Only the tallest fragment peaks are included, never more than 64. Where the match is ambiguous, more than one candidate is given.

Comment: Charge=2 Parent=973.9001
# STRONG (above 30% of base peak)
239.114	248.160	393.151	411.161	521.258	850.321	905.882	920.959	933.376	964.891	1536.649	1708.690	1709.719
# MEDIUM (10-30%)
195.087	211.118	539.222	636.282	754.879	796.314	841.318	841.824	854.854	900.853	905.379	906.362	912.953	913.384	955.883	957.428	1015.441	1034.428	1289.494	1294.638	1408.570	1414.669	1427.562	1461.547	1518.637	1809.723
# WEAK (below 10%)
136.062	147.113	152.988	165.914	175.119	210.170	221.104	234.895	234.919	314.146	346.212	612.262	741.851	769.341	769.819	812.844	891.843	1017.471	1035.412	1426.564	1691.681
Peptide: HTGN(deam)GATC(cam)LTHC(cam)DGTDTK
Certainty: 0.99
Other possibilities: none in contention
PTMs: deamidation on N4, carbamidomethylation on C8 and carbamidomethylation on C12
Matched intensity: 68%
Species: Homo sapiens
Neutral mass: 1945.786 Da
Fragment assignments: 147.113 (y1), 211.118 (a2), 221.104 (b2-H2O), 239.114 (b2), 248.160 (y2), 393.151 (b4-H2O), 411.161 (b4), 521.258 (y5), 539.222 (b6), 636.282 (y6), 796.314 (y7), 841.318 (b16-H2O^2), 841.824 (b16-NH3^2), 850.321 (b16^2), 854.854 (y16^2), 891.843 (b17-H2O^2), 900.853 (b17^2), 905.379 (y17^2), 905.882 (y17^2 iso1), 913.384 (b9), 933.376 (y8), 964.891 (p-H2O^2), 1034.428 (y9), 1408.570 (y12), 1426.564 (b13), 1427.562 (b13 iso1), 1518.637 (y14-H2O), 1536.649 (y14), 1691.681 (y16-NH3), 1708.690 (y16), 1809.723 (y17)

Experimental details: The sample was prepared from Homo sapiens. Recorded for this sample: run type: fraction series; strain: Hep3B; material: cells; health: hepatocellular carcinoma; method: Q Exactive, data-dependent LC-MS/MS; fraction: fraction 16. Dissociation method: HCD.